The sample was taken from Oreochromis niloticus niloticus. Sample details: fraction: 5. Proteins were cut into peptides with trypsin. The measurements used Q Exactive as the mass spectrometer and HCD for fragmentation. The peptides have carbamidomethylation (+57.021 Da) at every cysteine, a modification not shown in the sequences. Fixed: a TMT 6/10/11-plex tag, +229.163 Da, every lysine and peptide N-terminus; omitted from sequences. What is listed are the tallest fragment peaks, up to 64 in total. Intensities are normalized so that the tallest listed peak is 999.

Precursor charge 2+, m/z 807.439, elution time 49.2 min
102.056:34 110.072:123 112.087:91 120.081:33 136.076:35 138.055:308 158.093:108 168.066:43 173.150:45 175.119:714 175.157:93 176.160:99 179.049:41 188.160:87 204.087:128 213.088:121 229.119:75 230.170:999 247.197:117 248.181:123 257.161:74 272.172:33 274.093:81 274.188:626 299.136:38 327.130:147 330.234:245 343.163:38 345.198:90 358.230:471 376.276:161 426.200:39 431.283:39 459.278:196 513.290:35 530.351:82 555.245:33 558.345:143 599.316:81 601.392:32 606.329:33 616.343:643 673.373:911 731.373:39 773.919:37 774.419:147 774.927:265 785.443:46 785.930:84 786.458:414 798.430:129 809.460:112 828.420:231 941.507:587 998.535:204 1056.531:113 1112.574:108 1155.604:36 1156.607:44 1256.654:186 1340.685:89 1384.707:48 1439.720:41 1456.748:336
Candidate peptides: {"QTVDLPDNVEVR": "99%"}
Modifications: only the fixed ones
Formula: C66[13C]4H117N18[15N]O24
Monoisotopic mass: 1612.8623 Da
Intensity explained: 74%
Bonds covered: 10 of 11
Neutral mass: 1612.863 Da
Specificity: one end was not made by the enzyme
Order not fixed by the main ion series: V9-E10
Peak labels: 175.119 is y1; 274.188 is y2; 616.343 is y5; 731.373 is y6; 828.420 is y7; 941.507 is y8; 1056.531 is y9; 1155.604 is y10; 1256.654 is y11; 358.230 is b1; 459.278 is b2; 558.345 is b3; 673.373 is b4; 786.458 is b5; 998.535 is b7; 1112.574 is b8; 1340.685 is b10; 158.093 is y1-NH3; 257.161 is y2-NH3; 599.316 is y5-NH3; 330.234 is a1; 431.283 is a2; 530.351 is a3; 798.430 is precursor-H2O^2+; 213.088 is internal PD; 229.119 is internal DL; 327.130 is internal PDN; 343.163 is internal NVE; 426.200 is internal PDNV; 555.245 is internal PDNVE; 102.056 is immonium E; 112.087 is immonium R-NH3; 230.170 is tag ion; 1156.607 is y10 13C